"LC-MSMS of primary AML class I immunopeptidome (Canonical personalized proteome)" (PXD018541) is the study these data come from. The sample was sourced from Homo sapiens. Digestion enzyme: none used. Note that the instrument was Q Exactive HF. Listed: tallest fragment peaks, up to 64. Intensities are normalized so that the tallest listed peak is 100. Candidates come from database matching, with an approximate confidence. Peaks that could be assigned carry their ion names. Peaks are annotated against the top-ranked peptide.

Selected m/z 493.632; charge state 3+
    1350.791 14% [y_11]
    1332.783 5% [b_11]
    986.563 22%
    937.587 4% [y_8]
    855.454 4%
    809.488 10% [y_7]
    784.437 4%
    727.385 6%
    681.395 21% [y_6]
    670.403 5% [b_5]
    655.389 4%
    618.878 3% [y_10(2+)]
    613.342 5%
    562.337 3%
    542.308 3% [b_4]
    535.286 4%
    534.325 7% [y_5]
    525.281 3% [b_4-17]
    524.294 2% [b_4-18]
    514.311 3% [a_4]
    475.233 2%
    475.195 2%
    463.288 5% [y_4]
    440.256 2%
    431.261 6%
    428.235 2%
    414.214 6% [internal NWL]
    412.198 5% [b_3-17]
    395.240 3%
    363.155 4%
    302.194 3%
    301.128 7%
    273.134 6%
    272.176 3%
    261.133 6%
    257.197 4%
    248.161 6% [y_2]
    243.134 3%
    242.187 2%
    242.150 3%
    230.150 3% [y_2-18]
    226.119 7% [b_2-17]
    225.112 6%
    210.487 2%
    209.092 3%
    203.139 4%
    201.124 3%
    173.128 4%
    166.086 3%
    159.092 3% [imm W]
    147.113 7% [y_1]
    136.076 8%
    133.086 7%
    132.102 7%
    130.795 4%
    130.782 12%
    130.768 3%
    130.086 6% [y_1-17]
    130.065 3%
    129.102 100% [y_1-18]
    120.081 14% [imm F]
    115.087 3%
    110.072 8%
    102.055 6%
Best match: KNWLKKFASKTK
Estimated probability: 0.99
Matched intensity: 55%; Protein's organism: Homo sapiens; Order not shown by the fragments: W3-L4, S9-K10